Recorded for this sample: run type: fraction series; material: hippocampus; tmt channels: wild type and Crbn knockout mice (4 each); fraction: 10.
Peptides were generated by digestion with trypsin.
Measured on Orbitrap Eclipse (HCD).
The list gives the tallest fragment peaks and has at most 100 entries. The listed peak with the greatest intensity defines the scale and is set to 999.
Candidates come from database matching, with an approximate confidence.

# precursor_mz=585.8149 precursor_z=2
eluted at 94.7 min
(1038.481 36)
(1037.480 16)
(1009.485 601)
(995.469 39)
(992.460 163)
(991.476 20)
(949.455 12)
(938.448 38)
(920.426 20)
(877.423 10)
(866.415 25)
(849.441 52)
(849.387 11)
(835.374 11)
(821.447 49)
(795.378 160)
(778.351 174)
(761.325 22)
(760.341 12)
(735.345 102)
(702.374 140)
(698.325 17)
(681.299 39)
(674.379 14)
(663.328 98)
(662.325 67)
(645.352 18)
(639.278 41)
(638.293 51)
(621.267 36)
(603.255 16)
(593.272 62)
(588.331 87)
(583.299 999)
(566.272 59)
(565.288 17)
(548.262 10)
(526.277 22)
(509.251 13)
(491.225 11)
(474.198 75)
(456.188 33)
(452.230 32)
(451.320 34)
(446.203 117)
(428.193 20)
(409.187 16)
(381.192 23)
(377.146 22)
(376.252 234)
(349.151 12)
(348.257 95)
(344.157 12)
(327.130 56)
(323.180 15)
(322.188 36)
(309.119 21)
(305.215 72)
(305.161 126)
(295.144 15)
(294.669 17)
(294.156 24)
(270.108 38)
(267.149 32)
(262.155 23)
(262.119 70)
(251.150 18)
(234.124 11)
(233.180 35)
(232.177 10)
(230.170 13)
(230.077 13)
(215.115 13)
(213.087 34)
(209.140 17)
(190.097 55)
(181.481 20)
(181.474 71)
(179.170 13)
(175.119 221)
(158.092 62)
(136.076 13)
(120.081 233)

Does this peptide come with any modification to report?
Yes, the peptide bears a TMTpro tag on the N-terminus and deamidation on N3.

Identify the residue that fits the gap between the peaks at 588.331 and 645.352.
The separation is 57.021, consistent with glycine (G) at residue mass 57.021.

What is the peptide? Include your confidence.
[TMTpro]-APN[Deamidated]GGFFR, 99%

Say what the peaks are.
y1 (175.119), y2 (322.188), y4 (526.277), y5 (583.299), y6 (698.325), y7 (795.378), b1 (376.252), b3 (588.331), b4 (645.352), b5 (702.374), b6 (849.441), y1-NH3 (158.092), y2-NH3 (305.161), y3-NH3 (452.230), y4-NH3 (509.251), y5-NH3 (566.272), y6-NH3 (681.299), y7-NH3 (778.351), a1 (348.257), a5 (674.379), a6 (821.447), PN[Deamidated] internal (213.087), N[Deamidated]GG internal (230.077), GGF internal (262.119), FF-CO internal (267.149), PN[Deamidated]G internal (270.108), FF internal (295.144), PN[Deamidated]GG internal (327.130), N[Deamidated]GGF internal (377.146), GGFF internal (409.187), PN[Deamidated]GGF internal (474.198), PN[Deamidated]GGFF internal (621.267), Imm-F (120.081), whole tag (305.215)

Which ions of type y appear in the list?
y1, y2, y4, y5, y6 and y7.

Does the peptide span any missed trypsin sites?
Missed cleavages: none.